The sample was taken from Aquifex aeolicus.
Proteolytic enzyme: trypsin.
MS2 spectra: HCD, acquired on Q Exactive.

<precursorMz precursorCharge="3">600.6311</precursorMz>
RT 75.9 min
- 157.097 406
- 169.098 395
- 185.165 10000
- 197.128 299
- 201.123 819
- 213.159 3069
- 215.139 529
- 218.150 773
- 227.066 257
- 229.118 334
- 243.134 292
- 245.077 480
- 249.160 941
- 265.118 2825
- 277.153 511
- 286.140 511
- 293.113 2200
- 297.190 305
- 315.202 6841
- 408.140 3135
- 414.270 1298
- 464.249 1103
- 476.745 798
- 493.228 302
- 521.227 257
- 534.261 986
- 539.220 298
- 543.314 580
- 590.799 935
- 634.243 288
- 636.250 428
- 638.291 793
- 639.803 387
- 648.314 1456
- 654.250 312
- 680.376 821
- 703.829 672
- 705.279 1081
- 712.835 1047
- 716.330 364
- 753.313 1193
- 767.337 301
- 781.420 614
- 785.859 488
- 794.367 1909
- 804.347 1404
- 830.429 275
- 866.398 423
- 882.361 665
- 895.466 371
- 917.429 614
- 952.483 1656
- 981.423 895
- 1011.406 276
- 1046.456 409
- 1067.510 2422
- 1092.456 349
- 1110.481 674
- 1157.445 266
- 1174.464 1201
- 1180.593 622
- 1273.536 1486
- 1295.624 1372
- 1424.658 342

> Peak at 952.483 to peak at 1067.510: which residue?
Measured gap 115.027 versus residue mass 115.027: a match to asparagine (N) with deamidation.

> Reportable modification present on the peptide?
Yes. Modification(s): deamidation on N7.

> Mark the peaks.
218.150: y2, 315.202: y3, 414.270: y4, 543.314: y5, 680.376: y6, 781.420: y7, 895.466: y8, 952.483: y9, 476.745: y9++, 1067.510: y10, 534.261: y10++, 1180.593: y11, 590.799: y11++, 1295.624: y12, 648.314: y12++, 1424.658: y13, 712.835: y13++, 794.367: y14++, 213.159: b2, 201.123: y2-NH3, 297.190: y3-H2O, 639.803: y12-NH3++, 703.829: y13-H2O++, 785.859: y14-NH3++, 185.165: a2, 169.098: int PA, 197.128: int VP, 227.066: int ED-H2O, 229.118: int DL, 245.077: int ED, 249.160: int IY-CO, 265.118: int YE-CO, 277.153: int IY, 286.140: int LN(+0.98)G, 293.113: int YE, 408.140: int YED, 521.227: int IYED

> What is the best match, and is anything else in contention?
{"VIYEDLN(+0.98)GNTHEVPAK": "99%"}

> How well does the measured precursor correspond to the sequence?
Theory gives m/z 600.6319; the error is then -1.3 ppm.

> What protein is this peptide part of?
Sulfide-quinone reductase (sqr, O67931), residues 231 to 246.

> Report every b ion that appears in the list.
b2.